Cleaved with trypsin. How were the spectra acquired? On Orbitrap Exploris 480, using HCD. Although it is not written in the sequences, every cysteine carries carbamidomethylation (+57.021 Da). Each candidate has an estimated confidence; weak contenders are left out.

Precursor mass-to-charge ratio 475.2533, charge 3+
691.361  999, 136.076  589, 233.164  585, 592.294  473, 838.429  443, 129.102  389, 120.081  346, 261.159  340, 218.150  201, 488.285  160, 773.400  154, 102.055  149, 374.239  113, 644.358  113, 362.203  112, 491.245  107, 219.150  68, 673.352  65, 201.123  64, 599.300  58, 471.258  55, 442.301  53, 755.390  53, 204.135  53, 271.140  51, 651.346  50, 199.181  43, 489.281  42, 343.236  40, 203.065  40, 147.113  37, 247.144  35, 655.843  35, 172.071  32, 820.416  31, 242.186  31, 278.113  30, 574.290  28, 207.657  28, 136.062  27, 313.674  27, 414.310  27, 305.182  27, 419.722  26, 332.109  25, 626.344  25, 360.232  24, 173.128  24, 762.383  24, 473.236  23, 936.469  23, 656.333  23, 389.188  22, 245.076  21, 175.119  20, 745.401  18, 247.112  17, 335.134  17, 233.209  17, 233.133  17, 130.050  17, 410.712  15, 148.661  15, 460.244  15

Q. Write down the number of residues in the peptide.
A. Residues: 13.

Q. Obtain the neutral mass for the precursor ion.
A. The expression (m/z − 1.00728) × 3 evaluates to 1422.738 Da.

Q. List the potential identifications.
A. KLTVSDEYNGVKA (0.99)

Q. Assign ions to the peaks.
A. imm. Y at 136.076 | y2 at 218.150 | y5 at 488.285 | b7 at 773.400 | imm. E at 102.055 | y4 at 374.239 | b6 at 644.358 | y2-NH3 at 201.123 | y5-NH3 at 471.258 | b4 at 442.301 | b7-H2O at 755.390 | internal NGV at 271.140 | y6 at 651.346 | b3 at 343.236 | b2 at 242.186 | b6-H2O^2+ at 313.674 | a4 at 414.310 | internal SDE at 332.109 | b6-H2O at 626.344 | y7-H2O at 762.383 | b8 at 936.469 | internal YNG at 335.134

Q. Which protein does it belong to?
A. Large ribosomal subunit protein bL34 (rpmH, A0A139KUG8, Bacteroides intestinalis), residues 41 to 53.